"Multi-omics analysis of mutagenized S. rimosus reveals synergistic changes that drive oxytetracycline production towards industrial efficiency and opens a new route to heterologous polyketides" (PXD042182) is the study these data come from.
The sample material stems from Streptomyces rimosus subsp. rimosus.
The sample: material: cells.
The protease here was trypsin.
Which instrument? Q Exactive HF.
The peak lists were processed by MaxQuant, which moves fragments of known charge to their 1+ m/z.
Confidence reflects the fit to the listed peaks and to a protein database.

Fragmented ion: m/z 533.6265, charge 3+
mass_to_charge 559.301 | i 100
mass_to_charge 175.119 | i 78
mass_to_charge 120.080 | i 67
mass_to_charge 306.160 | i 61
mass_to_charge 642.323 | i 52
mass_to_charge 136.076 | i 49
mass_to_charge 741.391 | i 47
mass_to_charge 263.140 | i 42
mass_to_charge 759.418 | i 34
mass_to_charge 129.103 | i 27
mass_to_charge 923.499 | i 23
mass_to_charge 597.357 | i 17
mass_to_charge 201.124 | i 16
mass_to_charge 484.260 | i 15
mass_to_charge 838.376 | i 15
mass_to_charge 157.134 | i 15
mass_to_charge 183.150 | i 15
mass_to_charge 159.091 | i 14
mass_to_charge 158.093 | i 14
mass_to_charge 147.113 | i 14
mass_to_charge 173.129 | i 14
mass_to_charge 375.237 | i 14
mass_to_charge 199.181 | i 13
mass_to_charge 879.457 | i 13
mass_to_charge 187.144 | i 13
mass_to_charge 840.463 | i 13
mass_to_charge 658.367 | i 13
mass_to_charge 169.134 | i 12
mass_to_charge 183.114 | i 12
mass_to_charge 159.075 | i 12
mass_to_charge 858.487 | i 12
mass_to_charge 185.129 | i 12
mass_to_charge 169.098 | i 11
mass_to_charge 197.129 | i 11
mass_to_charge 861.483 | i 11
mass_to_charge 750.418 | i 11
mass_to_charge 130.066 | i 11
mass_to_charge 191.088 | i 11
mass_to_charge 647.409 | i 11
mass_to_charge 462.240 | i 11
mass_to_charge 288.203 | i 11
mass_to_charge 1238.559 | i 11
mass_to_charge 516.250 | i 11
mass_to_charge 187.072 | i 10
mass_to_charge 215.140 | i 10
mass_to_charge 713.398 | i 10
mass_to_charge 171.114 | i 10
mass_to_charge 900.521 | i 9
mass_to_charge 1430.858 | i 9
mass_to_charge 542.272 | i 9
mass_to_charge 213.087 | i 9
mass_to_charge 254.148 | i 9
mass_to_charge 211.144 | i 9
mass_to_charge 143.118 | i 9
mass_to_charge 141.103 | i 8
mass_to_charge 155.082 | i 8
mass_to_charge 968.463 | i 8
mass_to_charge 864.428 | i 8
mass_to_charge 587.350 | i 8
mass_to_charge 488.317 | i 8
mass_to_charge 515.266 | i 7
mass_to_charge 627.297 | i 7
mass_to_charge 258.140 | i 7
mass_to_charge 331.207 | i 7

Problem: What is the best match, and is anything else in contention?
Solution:
1) RPDTTAVVTVPWTR | confident, 99%

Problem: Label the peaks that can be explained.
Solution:
  158.093 y1-NH3
  159.091 immonium W
  175.119 y1
  484.260 internal-TVPW
  542.272 y4-NH3
  559.301 y4
  642.323 b6
  658.367 y5
  713.398 a7
  741.391 b7
  759.418 y6
  840.463 b8
  858.487 y7
  923.499 b9-H2O

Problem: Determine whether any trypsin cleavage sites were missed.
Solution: Count: 0.

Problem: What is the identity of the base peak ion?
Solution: Ion: y4. m/z: 559.301. Corresponds to the last 4 residues (PWTR), charge 1+.

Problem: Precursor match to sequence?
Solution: Expected m/z 533.6265; deviation 0.0 ppm.

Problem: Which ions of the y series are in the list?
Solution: y1, y4, y5, y6 and y7.